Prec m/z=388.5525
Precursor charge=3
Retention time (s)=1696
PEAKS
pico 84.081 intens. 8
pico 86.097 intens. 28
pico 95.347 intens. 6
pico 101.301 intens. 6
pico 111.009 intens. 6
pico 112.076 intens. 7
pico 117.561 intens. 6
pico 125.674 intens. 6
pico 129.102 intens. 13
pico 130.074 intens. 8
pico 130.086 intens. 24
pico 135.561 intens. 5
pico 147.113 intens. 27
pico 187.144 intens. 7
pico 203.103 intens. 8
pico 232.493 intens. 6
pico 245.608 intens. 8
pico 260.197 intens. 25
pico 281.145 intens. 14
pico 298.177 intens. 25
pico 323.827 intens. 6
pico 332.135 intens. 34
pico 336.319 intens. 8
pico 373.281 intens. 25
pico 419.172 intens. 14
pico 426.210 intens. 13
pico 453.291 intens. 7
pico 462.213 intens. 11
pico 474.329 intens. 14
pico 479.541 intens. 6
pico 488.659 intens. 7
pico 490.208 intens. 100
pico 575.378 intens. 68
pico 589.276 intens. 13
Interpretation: M[+15.9949]RDAVTTLIK
ID confidence: near certain
Other candidates: -
Mods: oxidation on M1
Monoisotopic mass: 1162.6380 Da
Mass error: -2.0 ppm
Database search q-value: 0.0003
Taxon: Synechocystis sp.
Stretches of unproven order: M1-D3
Fragment assignments:
147.113	y1 +K
260.197	y2 +I
373.281	y3 +L
187.144	y3^2
474.329	y4 +T
575.378	y5 +T
419.172	b3 +M[+15.9949]RD
490.208	b4 +A
245.608	b4^2
589.276	b5 +V
129.102	y1-H2O
130.086	y1-NH3
426.210	b4-CH4SO
462.213	a4
203.103	internal-TT
84.081	imm K-NH3
86.097	imm L/I

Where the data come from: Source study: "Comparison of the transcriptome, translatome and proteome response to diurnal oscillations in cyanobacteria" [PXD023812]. Origin (species): Synechocystis sp. PCC 6803 substr. GT-I. Recorded for this sample: strain: PCC 6803 substrain GT-I; material: cells; medium: BG-11; setting: turbidostat photobioreactor, artificial day-night light regime, 7% CO2. The proteins were cleaved with trypsin. For these measurements the instrument was Q Exactive HF and fragmentation was done by HCD.